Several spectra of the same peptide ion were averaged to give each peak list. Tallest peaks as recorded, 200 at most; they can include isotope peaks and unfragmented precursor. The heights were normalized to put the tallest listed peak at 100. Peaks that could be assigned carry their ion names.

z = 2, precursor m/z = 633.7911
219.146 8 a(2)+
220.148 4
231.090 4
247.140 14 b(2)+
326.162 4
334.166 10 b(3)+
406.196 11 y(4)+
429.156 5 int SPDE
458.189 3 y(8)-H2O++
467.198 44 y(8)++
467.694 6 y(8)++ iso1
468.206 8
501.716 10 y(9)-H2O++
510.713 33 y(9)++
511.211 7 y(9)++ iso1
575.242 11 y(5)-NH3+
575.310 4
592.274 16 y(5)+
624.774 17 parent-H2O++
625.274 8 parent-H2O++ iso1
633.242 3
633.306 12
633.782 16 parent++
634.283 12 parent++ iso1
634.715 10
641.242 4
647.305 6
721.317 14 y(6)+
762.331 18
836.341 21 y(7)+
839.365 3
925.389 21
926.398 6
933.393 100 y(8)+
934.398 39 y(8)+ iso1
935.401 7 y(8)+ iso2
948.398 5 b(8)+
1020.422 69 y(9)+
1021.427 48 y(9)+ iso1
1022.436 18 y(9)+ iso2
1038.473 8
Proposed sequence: VFSPDEWSGSR
Certainty: firm
PTMs: none; Calculated mass: 1265.5677 Da; Explained intensity: 82%

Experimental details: Material from Zea mays was analysed. Tandem mass spectra were obtained by CID.